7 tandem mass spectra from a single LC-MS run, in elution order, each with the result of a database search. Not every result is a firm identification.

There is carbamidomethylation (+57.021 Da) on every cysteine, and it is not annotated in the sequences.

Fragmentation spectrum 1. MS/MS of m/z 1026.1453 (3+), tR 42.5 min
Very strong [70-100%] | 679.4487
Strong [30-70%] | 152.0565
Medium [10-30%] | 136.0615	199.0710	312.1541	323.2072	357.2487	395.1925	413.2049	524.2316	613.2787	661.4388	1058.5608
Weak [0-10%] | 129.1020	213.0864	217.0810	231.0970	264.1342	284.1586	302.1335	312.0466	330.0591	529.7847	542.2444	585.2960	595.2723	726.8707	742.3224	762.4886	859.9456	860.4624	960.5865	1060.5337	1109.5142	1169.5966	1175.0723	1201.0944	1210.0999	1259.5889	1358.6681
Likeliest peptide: ESLTEAEVATEKEGEDGDQPTT(+79.97)PPKPLK
ID confidence: very likely, 90%
Runners-up: n/a
Theoretical neutral mass: 3075.4173 Da
Fragment matches:
679.4487,y6
357.2487,y3
1058.5608,y9
413.2049,b4-H2O
199.0710,b2-H2O
323.2072,internal-PPK
613.2787,b6-H2O
312.1541,b3-H2O
762.4886,y7-H3PO4
129.1020,y1-H2O
217.0810,b2
1060.5337,y20-H3PO4(2+)
1210.0999,y23-H3PO4(2+)
231.0970,internal-TE
742.3224,b7-H2O
529.7847,y9(2+)
213.0864,internal-TE-H2O
542.2444,b5-H2O
1169.5966,y10-NH3
1109.5142,y20(2+)
860.4624,y7
302.1335,internal-TEA
1358.6681,y12
585.2960,y10-NH3(2+)
960.5865,y9-H3PO4

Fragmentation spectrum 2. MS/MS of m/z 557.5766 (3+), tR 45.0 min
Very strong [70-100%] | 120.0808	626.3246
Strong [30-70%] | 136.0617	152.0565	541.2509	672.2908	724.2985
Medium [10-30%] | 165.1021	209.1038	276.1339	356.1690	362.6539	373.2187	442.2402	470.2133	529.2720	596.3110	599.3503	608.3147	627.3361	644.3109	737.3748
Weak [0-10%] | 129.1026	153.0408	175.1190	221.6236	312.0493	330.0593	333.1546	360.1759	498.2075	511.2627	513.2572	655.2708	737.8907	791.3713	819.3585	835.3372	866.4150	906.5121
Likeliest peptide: AHFNAMFQPSS(+79.97)PTR
ID confidence: very likely, 95%
Runners-up: n/a
Theoretical neutral mass: 1669.7072 Da
Fragment matches:
120.0808,imm. F
626.3246,y6-H3PO4
541.2509,b5
672.2908,b6
724.2985,y6
373.2187,y3
362.6539,y6(2+)
209.1038,b2
276.1339,internal-FQ
470.2133,b4
529.2720,y5-H3PO4
356.1690,b3
442.2402,y4-H3PO4
819.3585,b7
175.1190,y1
513.2572,a5
655.2708,b6-NH3
333.1546,internal-FNA
221.6236,y4-H3PO4(2+)
835.3372,y7-NH3

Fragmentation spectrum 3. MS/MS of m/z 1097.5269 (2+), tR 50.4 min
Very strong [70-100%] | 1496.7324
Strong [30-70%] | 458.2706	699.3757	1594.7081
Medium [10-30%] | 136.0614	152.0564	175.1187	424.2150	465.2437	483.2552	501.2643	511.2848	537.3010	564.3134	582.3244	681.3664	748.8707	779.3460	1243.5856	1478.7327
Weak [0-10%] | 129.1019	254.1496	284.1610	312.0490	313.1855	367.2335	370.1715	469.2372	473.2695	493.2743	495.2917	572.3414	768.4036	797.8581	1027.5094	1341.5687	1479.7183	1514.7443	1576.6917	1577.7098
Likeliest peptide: GAASTLVPGVSETSASPGS(+79.97)PSVR
ID confidence: likely, 75%
Runners-up: GAASTLVPGVSETSAS(+79.97)PGSPSVR [long shot, 15%]
Fragment matches, taking the likeliest candidate:
1496.7324,y16-H3PO4
458.2706,y4
1594.7081,y16
483.2552,b6-H2O
582.3244,b7-H2O
681.3664,y7-H3PO4
748.8707,y16-H3PO4(2+)
501.2643,b6
779.3460,y7
1243.5856,y13-H3PO4
175.1187,y1
1341.5687,y13
367.2335,internal-LVPG
1027.5094,y11-H3PO4
370.1715,b5-H2O
768.4036,y8-H3PO4
1576.6917,y16-H2O
284.1610,internal-PSV
473.2695,a6
797.8581,y16(2+)
254.1496,internal-VPG

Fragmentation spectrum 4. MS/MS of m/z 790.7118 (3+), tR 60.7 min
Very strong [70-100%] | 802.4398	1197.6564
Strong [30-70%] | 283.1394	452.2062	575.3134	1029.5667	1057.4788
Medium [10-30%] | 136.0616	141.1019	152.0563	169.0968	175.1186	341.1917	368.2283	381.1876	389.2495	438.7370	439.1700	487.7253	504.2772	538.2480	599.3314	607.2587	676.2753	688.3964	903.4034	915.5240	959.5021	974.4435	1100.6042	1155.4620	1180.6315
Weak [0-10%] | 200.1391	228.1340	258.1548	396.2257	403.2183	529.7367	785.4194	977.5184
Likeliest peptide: TRT(+79.97)PAS(+79.97)INATPANINLADLTR
ID confidence: near certain, 98%
Runners-up: n/a
Theoretical neutral mass: 2369.1142 Da
Fragment matches:
1197.6564,y11
802.4398,y7
283.1394,internal-PAN
1029.5667,y9
575.3134,y5
452.2062,b8-H3PO4(2+)
389.2495,y3
439.1700,b3
915.5240,y8
599.3314,y11(2+)
487.7253,b9-H3PO4(2+)
341.1917,b3-H3PO4
688.3964,y6
607.2587,b5
169.0968,internal-PA
974.4435,b9-H3PO4
1100.6042,y10
504.2772,y4
141.1019,internal-PA-CO
175.1186,y1
676.2753,b6-H3PO4
1180.6315,y11-NH3
903.4034,b8-H3PO4
1155.4620,b10-H2O
538.2480,b10-H3PO4(2+)
258.1548,b2
200.1391,internal-IN-CO
228.1340,internal-IN
785.4194,y7-NH3
396.2257,internal-PANI

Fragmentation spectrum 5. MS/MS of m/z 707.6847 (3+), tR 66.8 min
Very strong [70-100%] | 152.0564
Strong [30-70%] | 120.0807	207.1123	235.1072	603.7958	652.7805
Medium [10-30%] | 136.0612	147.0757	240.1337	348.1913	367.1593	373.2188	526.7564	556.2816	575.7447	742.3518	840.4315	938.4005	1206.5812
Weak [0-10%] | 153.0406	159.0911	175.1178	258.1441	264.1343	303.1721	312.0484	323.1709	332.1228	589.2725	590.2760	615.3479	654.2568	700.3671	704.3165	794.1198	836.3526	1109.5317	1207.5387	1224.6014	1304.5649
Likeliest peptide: SFLVASVLPGPDGNINS(+79.97)PTR
ID confidence: very likely, 90%
Runners-up: n/a
Theoretical neutral mass: 2120.0303 Da
Fragment matches:
603.7958,y12-H3PO4(2+)
235.1072,b2
207.1123,a2
652.7805,y12(2+)
120.0807,imm. F
348.1913,b3
373.2188,y3
556.2816,y5-H3PO4
367.1593,internal-PGPD
1206.5812,y12-H3PO4
840.4315,y8-H3PO4
240.1337,internal-VAS-H2O
526.7564,y10-H3PO4(2+)
575.7447,y10(2+)
938.4005,y8
175.1178,y1
1109.5317,y11-H3PO4
1304.5649,y12
258.1441,internal-VAS
654.2568,y5

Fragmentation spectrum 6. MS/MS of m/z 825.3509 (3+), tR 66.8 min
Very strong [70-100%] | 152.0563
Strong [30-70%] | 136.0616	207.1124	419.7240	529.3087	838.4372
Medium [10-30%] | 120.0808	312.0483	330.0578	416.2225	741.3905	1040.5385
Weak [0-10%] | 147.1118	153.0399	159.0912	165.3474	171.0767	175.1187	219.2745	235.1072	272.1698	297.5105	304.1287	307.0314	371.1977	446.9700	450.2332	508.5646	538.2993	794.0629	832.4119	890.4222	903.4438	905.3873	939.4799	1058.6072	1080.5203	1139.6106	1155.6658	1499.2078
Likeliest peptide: SFS(+79.97)TGS(+79.97)DLGHWVTTPPDIPGSR
ID confidence: toss-up, 45%
Runners-up: SFS(+79.97)T(+79.97)GSDLGHWVTTPPDIPGSR [long shot, 20%]; SFST(+79.97)GS(+79.97)DLGHWVTTPPDIPGSR [long shot, 15%]; S(+79.97)FSTGS(+79.97)DLGHWVTTPPDIPGSR [long shot, 5%]; something unlisted [long shot, 15%]
Fragment matches, taking the likeliest candidate:
838.4372,y8
529.3087,y5
419.7240,y8(2+)
207.1124,a2
741.3905,y7
1040.5385,y10
416.2225,y4
120.0808,imm. F
1139.6106,y11
159.0912,imm. W
939.4799,y9
371.1977,y7(2+)
175.1187,y1
235.1072,b2
304.1287,b3-H3PO4

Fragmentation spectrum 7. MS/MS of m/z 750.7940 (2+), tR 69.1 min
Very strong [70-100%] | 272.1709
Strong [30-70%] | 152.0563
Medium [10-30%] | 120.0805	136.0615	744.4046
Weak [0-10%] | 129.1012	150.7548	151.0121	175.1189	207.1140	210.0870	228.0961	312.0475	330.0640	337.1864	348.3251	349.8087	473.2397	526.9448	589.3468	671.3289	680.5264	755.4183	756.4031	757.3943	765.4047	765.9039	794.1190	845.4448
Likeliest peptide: S(+79.97)SSS(+79.97)FTPFIDPR
ID confidence: long shot, 25%
Runners-up: S(+79.97)SS(+79.97)SFTPFIDPR [long shot, 15%]; SS(+79.97)SS(+79.97)FTPFIDPR [long shot, 10%]; SSS(+79.97)S(+79.97)FTPFIDPR [long shot, 10%]; something unlisted [toss-up, 40%]
Fragment matches, taking the likeliest candidate:
272.1709,y2
744.4046,y6
120.0805,imm. F
175.1189,y1
473.2397,internal-PFID
845.4448,y7

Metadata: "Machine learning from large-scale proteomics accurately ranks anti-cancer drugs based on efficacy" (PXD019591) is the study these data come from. Sample origin: Homo sapiens. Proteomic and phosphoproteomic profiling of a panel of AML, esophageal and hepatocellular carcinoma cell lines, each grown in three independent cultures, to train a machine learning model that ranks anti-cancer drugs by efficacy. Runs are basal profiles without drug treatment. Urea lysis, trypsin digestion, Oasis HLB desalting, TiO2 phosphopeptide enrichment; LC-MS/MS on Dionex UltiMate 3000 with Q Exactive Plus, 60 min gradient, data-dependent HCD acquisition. Recorded for this sample: material: cancer cell line. The digesting enzyme was trypsin. Instrument used: Q Exactive Plus. Fragmentation used: HCD.